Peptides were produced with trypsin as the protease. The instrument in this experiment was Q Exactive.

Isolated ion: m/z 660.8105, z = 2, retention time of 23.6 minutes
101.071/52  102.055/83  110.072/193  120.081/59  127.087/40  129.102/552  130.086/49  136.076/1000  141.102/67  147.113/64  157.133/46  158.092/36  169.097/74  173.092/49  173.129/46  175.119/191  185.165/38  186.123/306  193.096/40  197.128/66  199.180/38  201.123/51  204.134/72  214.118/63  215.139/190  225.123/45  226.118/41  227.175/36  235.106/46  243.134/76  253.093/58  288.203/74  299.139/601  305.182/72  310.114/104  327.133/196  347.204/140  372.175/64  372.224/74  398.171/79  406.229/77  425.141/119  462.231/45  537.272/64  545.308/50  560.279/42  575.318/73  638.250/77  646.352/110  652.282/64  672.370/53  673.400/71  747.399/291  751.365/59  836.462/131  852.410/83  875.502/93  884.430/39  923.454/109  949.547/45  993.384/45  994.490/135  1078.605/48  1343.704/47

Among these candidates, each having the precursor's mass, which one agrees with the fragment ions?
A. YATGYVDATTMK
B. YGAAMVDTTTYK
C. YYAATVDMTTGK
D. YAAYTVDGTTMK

Candidate C, YYAATVDMTTGK. Matched b and y fragment ions: 2 for A, 1 for B, 12 for C and 5 for D.

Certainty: 99%
Fragment assignments:
| m/z | ion |
|---|---|
| 129.102 | y_1-H2O |
| 130.086 | y_1-NH3 |
| 136.076 | imm. Y |
| 147.113 | y_1 |
| 186.123 | y_2-H2O |
| 204.134 | y_2 |
| 299.139 | a_2 |
| 305.182 | y_3 |
| 327.133 | b_2 |
| 398.171 | b_3 |
| 406.229 | y_4 |
| 462.231 | y_9^2+ |
| 537.272 | y_5 |
| 751.365 | y_7 |
| 852.410 | y_8 |
| 923.454 | y_9 |
| 994.490 | y_10 |
Likely interfering peptide: NVDGHDPEEIKTAIDTAR [z=3] - y_1 175.119, b_2 214.118, y_3 347.204, y_5 575.318, b_6 638.250, y_6 646.352, y_7 747.399